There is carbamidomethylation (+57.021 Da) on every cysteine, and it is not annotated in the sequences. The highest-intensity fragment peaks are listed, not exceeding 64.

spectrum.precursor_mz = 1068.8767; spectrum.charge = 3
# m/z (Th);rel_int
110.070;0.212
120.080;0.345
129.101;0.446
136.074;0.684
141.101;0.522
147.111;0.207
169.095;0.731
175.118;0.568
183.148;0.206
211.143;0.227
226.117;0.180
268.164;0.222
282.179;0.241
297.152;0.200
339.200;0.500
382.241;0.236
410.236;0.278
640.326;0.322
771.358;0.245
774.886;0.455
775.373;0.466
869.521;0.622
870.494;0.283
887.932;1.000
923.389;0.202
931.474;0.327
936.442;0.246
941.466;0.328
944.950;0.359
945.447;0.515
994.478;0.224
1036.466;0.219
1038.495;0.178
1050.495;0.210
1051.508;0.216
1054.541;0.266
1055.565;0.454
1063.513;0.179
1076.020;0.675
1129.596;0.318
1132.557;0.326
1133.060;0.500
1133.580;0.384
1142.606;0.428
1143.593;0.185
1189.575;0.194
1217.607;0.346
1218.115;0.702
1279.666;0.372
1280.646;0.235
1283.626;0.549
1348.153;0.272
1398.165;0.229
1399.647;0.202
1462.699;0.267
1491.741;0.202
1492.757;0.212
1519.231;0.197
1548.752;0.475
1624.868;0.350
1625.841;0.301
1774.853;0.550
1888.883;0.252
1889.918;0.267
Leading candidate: APLGATEMGLIYVNPEGPDHSGEPLSAAAAIR, probability 0.99
Mods: none
Precursor error: +5.0 ppm
Share of listed intensity explained: 63%
Bond coverage: 18 of 31
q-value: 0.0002
Residues whose order the peaks leave open: A1-P2, T6-E7, G9-L10, P15-E16, P18-D19, G22-E23, P24-I31
Fragment ions: 110.070: H immonium | 136.074: Y immonium | 141.101: a2 | 169.095: b2 | 175.118: y1 | 183.148: internal PL-CO | 211.143: internal PL | 268.164: internal PLG | 282.179: b3 | 339.200: b4 | 382.241: a5 | 410.236: b5 | 640.326: b7 | 771.358: b8 | 774.886: y16²⁺ | 869.521: y9 | 887.932: y18²⁺ | 936.442: y19-NH3²⁺ | 941.466: b10 | 944.950: y19²⁺ | 945.447: y19²⁺ iso1 | 994.478: y20²⁺ | 1054.541: b11 | 1055.565: y11 | 1076.020: y21²⁺ | 1132.557: y22²⁺ | 1133.060: y22²⁺ iso1 | 1142.606: y12 | 1217.607: b12 | 1279.666: y13 | 1398.165: y27²⁺ | 1491.741: y15 | 1548.752: y16 | 1774.853: y18 | 1888.883: y19

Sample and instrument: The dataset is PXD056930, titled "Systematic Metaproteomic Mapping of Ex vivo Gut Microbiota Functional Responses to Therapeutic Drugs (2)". Recorded for this sample: organism: human gut metagenome; material: feces (ex vivo cultured gut microbiota). The enzyme used for digestion was trypsin. Precursors were fragmented using HCD; instrument: Orbitrap Exploris 480.